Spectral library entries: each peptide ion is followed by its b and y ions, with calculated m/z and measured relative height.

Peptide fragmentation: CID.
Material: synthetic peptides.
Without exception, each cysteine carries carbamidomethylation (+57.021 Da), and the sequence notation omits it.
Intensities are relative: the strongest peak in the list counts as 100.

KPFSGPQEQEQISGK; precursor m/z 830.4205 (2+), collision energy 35
pk 291.166 40 = y3+
pk 373.223 9 = b3+
pk 404.250 17 = y4+
pk 460.255 9 = b4+
pk 517.277 14 = b5+
pk 532.309 17 = y5+
pk 572.286 6 = y10++
pk 600.796 6 = y11++
pk 614.330 6 = b6+
pk 628.799 3 = b11++
pk 644.312 9 = y12++
pk 661.352 23 = y6+
pk 685.341 6 = b12++
pk 717.847 14 = y13++
pk 728.857 6 = b13++
pk 742.388 11 = b7+
pk 757.368 23 = b14++
pk 766.373 100 = y14++
pk 789.410 26 = y7+
pk 871.431 26 = b8+
pk 918.453 11 = y8+
pk 999.489 14 = b9+
pk 1128.532 31 = b10+
pk 1143.564 40 = y10+
pk 1200.585 43 = y11+
pk 1256.591 26 = b11+
pk 1287.618 86 = y12+
pk 1369.675 63 = b12+
pk 1434.686 49 = y13+
pk 1456.707 17 = b13+
pk 1513.728 9 = b14+
pk 1531.739 17 = y14+

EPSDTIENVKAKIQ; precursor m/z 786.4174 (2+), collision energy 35
pk 260.160 21 = y2+
pk 388.255 25 = y3+
pk 459.293 35 = y4+
pk 465.274 4 = y8++
pk 521.816 6 = y9++
pk 530.209 2 = b5+
pk 557.275 2 = b10++
pk 572.340 38 = y10++
pk 587.388 62 = y5+
pk 629.854 13 = y11++
pk 643.293 8 = b6+
pk 656.841 12 = b12++
pk 673.370 42 = y12++
pk 686.456 21 = y6+
pk 713.383 100 = b13++
pk 721.896 88 = y13++
pk 772.336 6 = b7+
pk 800.499 31 = y7+
pk 886.379 2 = b8+
pk 929.541 48 = y8+
pk 985.447 12 = b9+
pk 1042.625 15 = y9+
pk 1113.542 8 = b10+
pk 1143.673 13 = y10+
pk 1184.579 13 = b11+
pk 1312.674 17 = b12+
pk 1345.732 2 = y12+
pk 1425.758 4 = b13+

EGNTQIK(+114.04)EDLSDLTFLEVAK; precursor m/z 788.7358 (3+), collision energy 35
pk 301.114 1 = b3+
pk 317.218 8 = y3+
pk 402.162 3 = b4+
pk 404.234 2 = y7++
pk 446.261 25 = y4+
pk 460.776 2 = y8++
pk 507.746 1 = b8++
pk 530.221 7 = b5+
pk 559.345 28 = y5+
pk 561.806 3 = y10++
pk 565.260 4 = b9++
pk 618.348 4 = y11++
pk 621.802 5 = b10++
pk 643.305 29 = b6+
pk 665.318 6 = b11++
pk 706.413 73 = y6+
pk 722.831 14 = b12++
pk 740.383 7 = y13++
pk 779.373 5 = b13++
pk 807.461 100 = y7+
pk 829.897 7 = b14++
pk 861.451 39 = y14++
pk 885.442 21 = b7+
pk 903.431 10 = b15++
pk 917.993 36 = y15++
pk 920.545 26 = y8+
pk 959.973 10 = b16++
pk 982.023 8 = y16++
pk 1014.485 5 = b8+
pk 1024.495 9 = b17++
pk 1032.547 11 = y17++
pk 1035.572 36 = y9+
pk 1074.029 2 = b18++
pk 1089.568 3 = y18++
pk 1109.547 10 = b19++
pk 1122.604 41 = y10+
pk 1129.512 5 = b9+
pk 1235.688 5 = y11+
pk 1242.596 1 = b10+
pk 1350.715 4 = y12+
pk 1479.758 2 = y13+

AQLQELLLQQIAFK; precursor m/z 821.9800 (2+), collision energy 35
pk 294.181 32 = y2+
pk 313.187 6 = b3+
pk 365.218 52 = y3+
pk 424.255 3 = y7++
pk 441.246 5 = b4+
pk 478.302 33 = y4+
pk 480.797 1 = y8++
pk 537.340 5 = y9++
pk 570.288 13 = b5+
pk 606.361 58 = y5+
pk 665.890 15 = y11++
pk 683.372 30 = b6+
pk 722.432 37 = y12++
pk 734.420 99 = y6+
pk 786.461 3 = y13++
pk 796.456 56 = b7+
pk 847.504 100 = y7+
pk 909.540 71 = b8+
pk 960.588 70 = y8+
pk 1037.599 44 = b9+
pk 1073.672 38 = y9+
pk 1165.658 33 = b10+
pk 1202.714 31 = y10+
pk 1278.742 74 = b11+
pk 1330.773 21 = y11+
pk 1349.779 57 = b12+
pk 1443.857 13 = y12+
pk 1496.847 27 = b13+

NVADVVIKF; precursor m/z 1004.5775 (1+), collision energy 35
pk 294.181 5 = y2+
pk 400.183 25 = b4+
pk 407.265 10 = y3+
pk 499.251 43 = b5+
pk 506.334 18 = y4+
pk 598.320 100 = b6+
pk 605.402 19 = y5+
pk 711.404 86 = b7+
pk 720.429 8 = y6+
pk 791.466 6 = y7+
pk 839.499 89 = b8+
pk 890.535 6 = y8+

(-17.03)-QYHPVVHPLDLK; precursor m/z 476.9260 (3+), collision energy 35
pk 147.113 2 = y1+
pk 260.197 34 = y2+
pk 293.184 4 = y5++
pk 411.248 1 = y7++
pk 412.162 16 = b3+
pk 422.709 7 = b7++
pk 460.782 1 = y8++
pk 509.214 16 = b4+
pk 527.777 2 = b9++
pk 577.838 1 = y10++
pk 585.361 100 = y5+
pk 641.833 3 = b11++
pk 707.351 4 = b6+
pk 722.420 1 = y6+
pk 844.410 5 = b7+

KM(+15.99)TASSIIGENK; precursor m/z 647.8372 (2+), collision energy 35
pk 261.156 40 = y2+
pk 276.138 13 = b2+
pk 447.220 60 = y4+
pk 448.222 20 = b4+
pk 560.304 47 = y5+
pk 574.784 40 = b11++
pk 583.790 27 = y11++
pk 673.388 13 = y6+
pk 735.371 27 = b7+
pk 760.420 27 = y7+
pk 847.452 53 = y8+
pk 848.455 67 = b8+
pk 918.489 33 = y9+
pk 1019.537 87 = y10+
pk 1034.519 47 = b10+
pk 1148.562 20 = b11+
pk 1166.572 100 = y11+

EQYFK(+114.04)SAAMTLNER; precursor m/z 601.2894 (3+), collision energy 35
pk 175.119 2 = y1+
pk 258.108 5 = b2+
pk 266.148 1 = y4++
pk 304.162 6 = y2+
pk 316.672 9 = y5++
pk 382.192 24 = y6++
pk 405.693 1 = b5++
pk 418.204 71 = y3+
pk 421.172 3 = b3+
pk 449.209 2 = b6++
pk 453.229 4 = y8++
pk 484.727 11 = b7++
pk 496.745 12 = y9++
pk 520.246 8 = b8++
pk 531.289 70 = y4+
pk 568.240 13 = b4+
pk 585.766 13 = b9++
pk 617.814 19 = y10++
pk 632.336 100 = y5+
pk 636.290 12 = b10++
pk 691.348 17 = y11++
pk 692.832 12 = b11++
pk 749.853 8 = b12++
pk 763.377 63 = y6+
pk 772.880 30 = y12++
pk 810.378 7 = b5+
pk 814.375 4 = b13++
pk 834.414 45 = y7+
pk 836.909 3 = y13++
pk 897.410 2 = b6+
pk 905.451 3 = y8+
pk 968.447 2 = b7+
pk 992.483 2 = y9+
pk 1039.484 3 = b8+

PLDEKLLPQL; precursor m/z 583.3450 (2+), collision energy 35
pk 211.144 16 = b2+
pk 260.160 9 = y2+
pk 326.171 10 = b3+
pk 356.242 5 = y6++
pk 357.213 89 = y3+
pk 405.242 5 = b7++
pk 453.768 7 = b8++
pk 455.214 17 = b4+
pk 470.297 42 = y4+
pk 478.277 7 = y8++
pk 517.798 76 = b9++
pk 534.819 7 = y9++
pk 696.393 24 = b6+
pk 711.476 7 = y6+
pk 809.477 100 = b7+
pk 840.519 7 = y7+
pk 906.529 7 = b8+
pk 955.546 35 = y8+
pk 1034.588 6 = b9+
pk 1068.630 3 = y9+

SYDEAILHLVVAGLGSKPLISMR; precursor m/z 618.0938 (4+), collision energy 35
pk 251.103 3 = b2+
pk 358.710 1 = y6++
pk 443.595 1 = y13+++
pk 466.273 1 = y8++
pk 495.172 11 = b4+
pk 551.326 4 = y10++
pk 559.999 3 = y16+++
pk 566.209 1 = b5+
pk 571.298 6 = b10++
pk 579.837 16 = y11++
pk 585.321 1 = b17+++
pk 597.694 2 = y17+++
pk 635.389 5 = y18+++
pk 656.351 4 = b12++
pk 659.068 6 = y19+++
pk 664.890 15 = y13++
pk 684.862 3 = b13++
pk 702.082 7 = y20+++
pk 714.424 2 = y14++
pk 716.412 3 = y6+
pk 740.424 100 = y21+++
pk 770.966 2 = y15++
pk 794.779 2 = y22+++
pk 813.430 2 = b16++
pk 877.478 3 = b17++
pk 1042.520 2 = b9+
pk 1141.589 1 = b10+

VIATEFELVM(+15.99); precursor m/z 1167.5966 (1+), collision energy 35
pk 507.248 2 = y4+
pk 514.287 1 = b5+
pk 654.317 4 = y5+
pk 661.356 2 = b6+
pk 790.398 35 = b7+
pk 884.407 4 = y7+
pk 903.482 59 = b8+
pk 955.444 5 = y8+
pk 1002.551 100 = b9+